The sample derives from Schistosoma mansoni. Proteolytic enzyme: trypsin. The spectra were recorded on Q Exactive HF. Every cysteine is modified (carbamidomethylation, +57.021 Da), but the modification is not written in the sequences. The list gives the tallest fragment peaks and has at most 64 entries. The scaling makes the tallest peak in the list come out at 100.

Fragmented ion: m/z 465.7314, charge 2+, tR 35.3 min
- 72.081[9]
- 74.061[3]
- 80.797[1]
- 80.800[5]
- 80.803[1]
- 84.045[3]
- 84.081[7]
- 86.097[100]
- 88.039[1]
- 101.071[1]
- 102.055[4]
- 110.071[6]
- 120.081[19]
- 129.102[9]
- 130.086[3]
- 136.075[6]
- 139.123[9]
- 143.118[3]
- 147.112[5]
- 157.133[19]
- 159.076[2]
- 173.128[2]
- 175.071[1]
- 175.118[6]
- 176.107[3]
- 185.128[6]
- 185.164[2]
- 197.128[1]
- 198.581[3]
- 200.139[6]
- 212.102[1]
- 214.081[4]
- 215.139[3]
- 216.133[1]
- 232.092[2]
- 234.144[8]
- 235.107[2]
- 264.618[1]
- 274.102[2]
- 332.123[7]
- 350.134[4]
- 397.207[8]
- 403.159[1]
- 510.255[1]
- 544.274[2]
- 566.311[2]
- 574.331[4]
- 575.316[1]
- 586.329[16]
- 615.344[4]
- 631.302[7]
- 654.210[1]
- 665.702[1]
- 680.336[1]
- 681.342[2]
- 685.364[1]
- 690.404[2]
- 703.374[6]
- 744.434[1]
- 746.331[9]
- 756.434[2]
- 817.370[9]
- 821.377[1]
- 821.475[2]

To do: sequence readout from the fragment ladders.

The precursor is at m/z 465.7314, its charge is 2+, and its neutral mass is 929.448 Da.

The y ladder begins at 19.018 (water plus a proton) and is read from the C-terminus:
y1 147.112: +128.094 = K
y2 234.144: +87.032 = S
y3 397.207: +163.063 = Y
y4 544.274: +147.067 = F
y5 631.302: +87.028 = S
y6 746.331: +115.029 = D
y7 817.370: +71.039 = A
Taking the last y ion from MH+ leaves 113.09 = L/I

Peptide matched to the spectrum: LADSFYSK, computed mass 929.449 Da. The steps do not tell L from I, so the letters chosen there are not shown by the ladders.

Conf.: very strong, 99%
Ions assigned:
| m/z | ion |
|---|---|
| 86.10 | Imm-L/I |
| 120.08 | Imm-F |
| 157.13 | a2 |
| 746.33 | y6 |
| 817.37 | y7 |
| 129.10 | y1-H2O |
| 234.14 | y2 |
| 397.21 | y3 |
| 332.12 | internal-DSF-H2O |
| 84.08 | Imm-K-NH3 |
| 631.30 | y5 |
| 185.13 | b2 |
| 136.08 | Imm-Y |
| 147.11 | y1 |
| 350.13 | internal-DSF |
| 130.09 | y1-NH3 |
| 544.27 | y4 |
| 235.11 | internal-SF |
| 274.10 | internal-ADS |
| 88.04 | Imm-D |
| 216.13 | y2-H2O |